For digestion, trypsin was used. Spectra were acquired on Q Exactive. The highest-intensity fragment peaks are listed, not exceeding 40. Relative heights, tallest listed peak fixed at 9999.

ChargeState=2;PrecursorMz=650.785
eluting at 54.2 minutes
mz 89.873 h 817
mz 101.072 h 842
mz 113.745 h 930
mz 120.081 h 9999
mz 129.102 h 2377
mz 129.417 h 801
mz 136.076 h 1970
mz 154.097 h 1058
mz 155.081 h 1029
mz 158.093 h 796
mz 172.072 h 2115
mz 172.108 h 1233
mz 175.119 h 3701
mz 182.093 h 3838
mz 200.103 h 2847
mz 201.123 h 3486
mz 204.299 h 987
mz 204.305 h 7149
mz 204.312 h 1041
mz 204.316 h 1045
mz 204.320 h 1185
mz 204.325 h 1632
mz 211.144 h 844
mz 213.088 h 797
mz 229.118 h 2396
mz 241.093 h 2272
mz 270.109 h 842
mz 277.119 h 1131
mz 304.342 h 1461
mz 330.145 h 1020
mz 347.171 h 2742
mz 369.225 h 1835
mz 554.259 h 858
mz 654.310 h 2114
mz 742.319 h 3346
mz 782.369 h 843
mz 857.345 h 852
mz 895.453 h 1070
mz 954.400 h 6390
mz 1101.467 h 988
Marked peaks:
- y(1), 175.119
- y(4), 554.259
- y(6), 742.319
- y(7), 857.345
- y(8), 954.400
- y(9), 1101.467
- b(2), 200.103
- b(3), 347.171
- y(1)-NH3, 158.093
- b(2)-H2O, 182.093
- b(3)-NH3, 330.145
- a(1), 101.072
- a(2), 172.108
- PD internal, 213.088
- PDG internal, 270.109
- Imm-F, 120.081
- Imm-Y, 136.076
Peptide candidates:
  QAFPDGMSYER, 50%
  QAFPDGM(ox)SFER, 50%
Observed mass: 1299.555 Da